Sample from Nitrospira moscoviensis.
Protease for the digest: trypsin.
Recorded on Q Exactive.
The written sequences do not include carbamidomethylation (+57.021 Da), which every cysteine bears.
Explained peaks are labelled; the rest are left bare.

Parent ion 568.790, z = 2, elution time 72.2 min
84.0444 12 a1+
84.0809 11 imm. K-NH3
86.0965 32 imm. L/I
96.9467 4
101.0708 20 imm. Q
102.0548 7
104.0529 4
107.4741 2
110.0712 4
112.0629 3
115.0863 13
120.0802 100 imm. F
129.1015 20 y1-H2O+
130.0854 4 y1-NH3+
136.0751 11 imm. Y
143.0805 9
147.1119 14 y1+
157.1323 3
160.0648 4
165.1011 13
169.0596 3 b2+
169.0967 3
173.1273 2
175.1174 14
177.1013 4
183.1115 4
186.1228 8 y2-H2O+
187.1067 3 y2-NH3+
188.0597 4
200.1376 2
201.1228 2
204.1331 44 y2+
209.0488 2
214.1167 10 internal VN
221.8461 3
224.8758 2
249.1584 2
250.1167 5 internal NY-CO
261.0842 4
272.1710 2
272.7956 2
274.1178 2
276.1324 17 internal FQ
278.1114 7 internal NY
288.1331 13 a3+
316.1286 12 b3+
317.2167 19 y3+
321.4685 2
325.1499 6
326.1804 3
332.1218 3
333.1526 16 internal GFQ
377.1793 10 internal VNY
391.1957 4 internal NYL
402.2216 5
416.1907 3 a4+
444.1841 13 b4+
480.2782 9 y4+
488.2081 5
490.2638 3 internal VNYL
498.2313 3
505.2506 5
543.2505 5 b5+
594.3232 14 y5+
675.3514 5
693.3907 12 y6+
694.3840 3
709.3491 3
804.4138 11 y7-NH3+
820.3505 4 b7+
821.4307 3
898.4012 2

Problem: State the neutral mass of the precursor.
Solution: 1135.565 Da. Working: subtract the proton mass 1.00728 from the m/z, then multiply by 2.

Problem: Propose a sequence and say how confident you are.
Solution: [Gln->pyro-Glu]-QGFQVNYLGK
P(correct): 99%